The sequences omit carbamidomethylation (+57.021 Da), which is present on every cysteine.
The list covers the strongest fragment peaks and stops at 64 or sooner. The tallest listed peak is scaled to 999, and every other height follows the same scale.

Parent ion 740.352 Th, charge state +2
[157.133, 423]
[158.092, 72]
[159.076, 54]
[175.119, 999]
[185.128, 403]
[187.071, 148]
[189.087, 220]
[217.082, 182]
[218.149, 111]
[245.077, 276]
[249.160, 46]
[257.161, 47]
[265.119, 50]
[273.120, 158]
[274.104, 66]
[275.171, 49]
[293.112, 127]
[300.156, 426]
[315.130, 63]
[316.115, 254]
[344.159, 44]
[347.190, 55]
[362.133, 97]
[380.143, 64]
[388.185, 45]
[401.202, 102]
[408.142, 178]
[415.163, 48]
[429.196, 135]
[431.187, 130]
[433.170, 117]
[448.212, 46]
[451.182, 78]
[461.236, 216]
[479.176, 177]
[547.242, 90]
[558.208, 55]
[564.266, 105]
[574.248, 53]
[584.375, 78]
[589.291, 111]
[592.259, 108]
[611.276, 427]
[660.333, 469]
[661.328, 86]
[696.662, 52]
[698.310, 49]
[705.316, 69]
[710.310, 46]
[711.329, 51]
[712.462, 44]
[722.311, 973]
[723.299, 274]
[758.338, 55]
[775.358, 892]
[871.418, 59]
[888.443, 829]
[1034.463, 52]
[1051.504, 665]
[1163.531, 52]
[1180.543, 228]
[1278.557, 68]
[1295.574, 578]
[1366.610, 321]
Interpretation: IADEYLDAQNEAK
Confidence: almost certain
Modified residues: none
Monoisotopic mass: 1478.6889 Da
Matched intensity: 64%
Cleavages seen: 11 of 12
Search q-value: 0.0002
Organism: Ramazzottius varieornatus
Peak assignments:
| m/z | ion |
|---|---|
| 157.133 | a2 |
| 159.076 | int AD-CO |
| 185.128 | b2 |
| 187.071 | int AD |
| 217.082 | int DE-CO |
| 218.149 | y2 |
| 245.077 | int DE |
| 265.119 | int EY-CO |
| 293.112 | int EY |
| 300.156 | b3 |
| 315.130 | int DAQ |
| 316.115 | int ADE |
| 347.190 | y3 |
| 388.185 | y7++ |
| 401.202 | a4 |
| 408.142 | int DEY |
| 429.196 | b4 |
| 461.236 | y4 |
| 479.176 | int ADEY |
| 564.266 | a5 |
| 574.248 | b5-H2O |
| 589.291 | y5 |
| 592.259 | b5 |
| 660.333 | y6 |
| 758.338 | y7-NH3 |
| 775.358 | y7 |
| 871.418 | y8-NH3 |
| 888.443 | y8 |
| 1034.463 | y9-NH3 |
| 1051.504 | y9 |
| 1163.531 | y10-NH3 |
| 1180.543 | y10 |
| 1278.557 | y11-NH3 |
| 1295.574 | y11 |
| 1366.610 | y12 |

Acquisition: The study's record names Ramazzottius varieornatus and Hypsibius exemplaris. Sample details: material: storage cells; treatment: starved 48 h. Digestion was done with trypsin. The fragmentation method was HCD, and the measurements were made on Orbitrap Exploris 480.